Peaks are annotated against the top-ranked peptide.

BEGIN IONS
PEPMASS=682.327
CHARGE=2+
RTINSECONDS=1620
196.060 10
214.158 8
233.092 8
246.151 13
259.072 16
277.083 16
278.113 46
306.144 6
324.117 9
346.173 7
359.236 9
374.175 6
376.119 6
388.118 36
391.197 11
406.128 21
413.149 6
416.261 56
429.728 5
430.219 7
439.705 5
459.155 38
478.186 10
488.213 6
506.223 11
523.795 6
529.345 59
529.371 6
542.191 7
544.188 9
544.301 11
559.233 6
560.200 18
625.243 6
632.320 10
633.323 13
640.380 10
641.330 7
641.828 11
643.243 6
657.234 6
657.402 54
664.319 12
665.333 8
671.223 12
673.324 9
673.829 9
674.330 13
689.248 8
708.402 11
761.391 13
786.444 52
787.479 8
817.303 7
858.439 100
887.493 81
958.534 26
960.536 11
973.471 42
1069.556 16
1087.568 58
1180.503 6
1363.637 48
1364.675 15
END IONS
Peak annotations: 359.24: y3 +LAR, 416.26: y4 +G, 529.35: y5 +L, 657.40: y6 +Q, 786.44: y7 +E, 887.49: y8 +T, 958.53: y9 +A, 1087.57: y10 +E, 544.30: y10^2, 277.08: b2 +EM[+15.9949], 406.13: b3 +E, 640.38: y6-17, 1069.56: y10-18, 259.07: b2-18, 388.12: b3-18, 459.16: b4-18, 560.20: b5-18, 689.25: b6-18, 817.30: b7-18, 673.32: prec-18^2, 673.83: prec-17^2, 674.33: prec-17^2 M+1
Best match: EM[+15.9949]EATEQLGLAR
Match confidence: 99%
Elemental formula: C55H94N16O22S | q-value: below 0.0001 | Protein match: Phosphonates-binding protein (CCNA_00367, A0A0H3C4D8) | Location: 293-304 | Organism: Caulobacter vibrioides | Residues whose order the peaks leave open: E1-M2, L10-R12

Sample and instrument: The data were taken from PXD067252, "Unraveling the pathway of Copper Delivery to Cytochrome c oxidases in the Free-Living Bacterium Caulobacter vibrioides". Organism(s): Caulobacter vibrioides NA1000. Experimental condition: strain: NA1000; material: whole cells. Proteolysis: trypsin. Data acquired on timsTOF Pro.